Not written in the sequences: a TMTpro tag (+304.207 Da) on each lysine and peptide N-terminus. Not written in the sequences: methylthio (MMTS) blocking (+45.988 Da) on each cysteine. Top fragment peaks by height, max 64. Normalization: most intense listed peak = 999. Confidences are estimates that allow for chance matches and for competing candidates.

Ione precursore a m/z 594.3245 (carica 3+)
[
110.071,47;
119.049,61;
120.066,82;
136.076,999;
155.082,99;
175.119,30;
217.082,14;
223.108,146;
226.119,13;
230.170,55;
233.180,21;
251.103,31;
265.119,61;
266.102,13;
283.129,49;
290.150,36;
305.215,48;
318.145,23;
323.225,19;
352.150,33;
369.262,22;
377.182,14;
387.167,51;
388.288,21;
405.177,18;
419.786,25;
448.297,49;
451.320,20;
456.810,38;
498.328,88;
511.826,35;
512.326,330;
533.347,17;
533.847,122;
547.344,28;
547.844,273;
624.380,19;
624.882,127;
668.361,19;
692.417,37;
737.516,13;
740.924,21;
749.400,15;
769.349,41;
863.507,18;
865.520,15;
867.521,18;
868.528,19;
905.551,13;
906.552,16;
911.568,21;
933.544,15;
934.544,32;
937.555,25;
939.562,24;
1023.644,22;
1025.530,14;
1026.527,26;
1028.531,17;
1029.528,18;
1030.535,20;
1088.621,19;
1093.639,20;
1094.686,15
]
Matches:
1. KTGQAPGYSYT, confident
Precursor error: -7.6 ppm; Intensity explained: 67%; From protein: Cytochrome c (CYCS, P99999); Protein positions: 40-50; Protein's organism: Homo sapiens; Order not fixed by the main ion series: P6-G7, Y8-S9
Fragment ions:
[
110.071,47 [?];
119.049,61 [?];
120.066,82 [y1];
136.076,999 [Y immonium];
155.082,99 [int. PG];
175.119,30 [?];
217.082,14 [?];
223.108,146 [int. YS-28];
226.119,13 [int. APG];
230.170,55 [?];
233.180,21 [?];
251.103,31 [int. YS];
265.119,61 [y2-18];
266.102,13 [?];
283.129,49 [y2];
290.150,36 [?];
305.215,48 [tag ion];
318.145,23 [int. PGY];
323.225,19 [?];
352.150,33 [y3-18];
369.262,22 [b1^2];
377.182,14 [?];
387.167,51 [?];
388.288,21 [?];
405.177,18 [int. PGYS];
419.786,25 [b2^2];
448.297,49 [b3^2];
451.320,20 [?];
456.810,38 [?];
498.328,88 [?];
511.826,35 [?];
512.326,330 [b4^2];
533.347,17 [?];
533.847,122 [?];
547.344,28 [?];
547.844,273 [b5^2];
624.380,19 [?];
624.882,127 [b7^2];
668.361,19 [?];
692.417,37 [?];
737.516,13 [b1];
740.924,21 [b9-18^2];
749.400,15 [?];
769.349,41 [?];
863.507,18 [?];
865.520,15 [?];
867.521,18 [?];
868.528,19 [?];
905.551,13 [?];
906.552,16 [?];
911.568,21 [?];
933.544,15 [?];
934.544,32 [?];
937.555,25 [?];
939.562,24 [?];
1023.644,22 [b4];
1025.530,14 [?];
1026.527,26 [?];
1028.531,17 [?];
1029.528,18 [?];
1030.535,20 [?];
1088.621,19 [?];
1093.639,20 [?];
1094.686,15 [b5]
]

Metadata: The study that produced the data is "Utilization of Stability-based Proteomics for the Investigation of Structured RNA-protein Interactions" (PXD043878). The biological material was derived from Homo sapiens. Experimental condition: strain: LNCaP; material: nuclear lysate. Digestion: trypsin. Instrument: Orbitrap Exploris 480; fragmentation: HCD.